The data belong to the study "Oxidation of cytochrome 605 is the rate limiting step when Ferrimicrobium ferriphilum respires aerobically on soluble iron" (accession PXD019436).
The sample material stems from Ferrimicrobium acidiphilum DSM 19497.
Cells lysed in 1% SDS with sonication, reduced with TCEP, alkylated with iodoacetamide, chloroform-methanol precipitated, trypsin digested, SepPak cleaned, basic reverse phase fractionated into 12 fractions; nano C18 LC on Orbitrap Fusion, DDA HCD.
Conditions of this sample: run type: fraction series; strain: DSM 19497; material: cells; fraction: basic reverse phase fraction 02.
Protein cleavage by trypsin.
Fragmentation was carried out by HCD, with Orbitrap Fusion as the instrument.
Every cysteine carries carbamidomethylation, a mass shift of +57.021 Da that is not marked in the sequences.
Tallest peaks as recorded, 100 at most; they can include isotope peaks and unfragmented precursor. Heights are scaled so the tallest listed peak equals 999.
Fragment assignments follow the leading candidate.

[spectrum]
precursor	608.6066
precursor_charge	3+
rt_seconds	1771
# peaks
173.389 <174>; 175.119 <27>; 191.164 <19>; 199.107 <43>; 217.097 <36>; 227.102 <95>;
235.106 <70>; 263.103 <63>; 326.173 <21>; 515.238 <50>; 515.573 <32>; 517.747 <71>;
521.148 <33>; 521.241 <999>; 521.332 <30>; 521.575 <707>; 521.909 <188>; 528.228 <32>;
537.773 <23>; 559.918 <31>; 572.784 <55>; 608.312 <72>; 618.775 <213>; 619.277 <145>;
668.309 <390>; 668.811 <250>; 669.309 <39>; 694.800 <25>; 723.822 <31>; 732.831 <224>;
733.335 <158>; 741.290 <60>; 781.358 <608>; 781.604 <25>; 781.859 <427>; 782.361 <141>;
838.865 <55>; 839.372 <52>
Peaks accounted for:
521.24	y14+++
521.58	y14+++ iso1
781.36	y14++
781.86	y14++ iso1
668.31	y12++
668.81	y12++ iso1
732.83	y13++
618.78	y11++
521.91	y14+++ iso2
733.34	y13++ iso1
619.28	y11++ iso1
782.36	y14++ iso2
227.10	internal PE
517.75	y9++
235.11	a2
263.10	b2
838.87	y15++
839.37	y15++ iso1
199.11	internal PE-CO
669.31	y12++ iso2
528.23	internal PEVSD
723.82	y13-H2O++
175.12	y1
326.17	internal PEV
Peptide call: FDPEVSDLDRGESSDR
Confidence: 0.90
Intensity explained: 88%; Bond coverage: 7 of 15; Neutral mass: 1822.798 Da; Order not shown by the fragments: S6-D7, L8-D15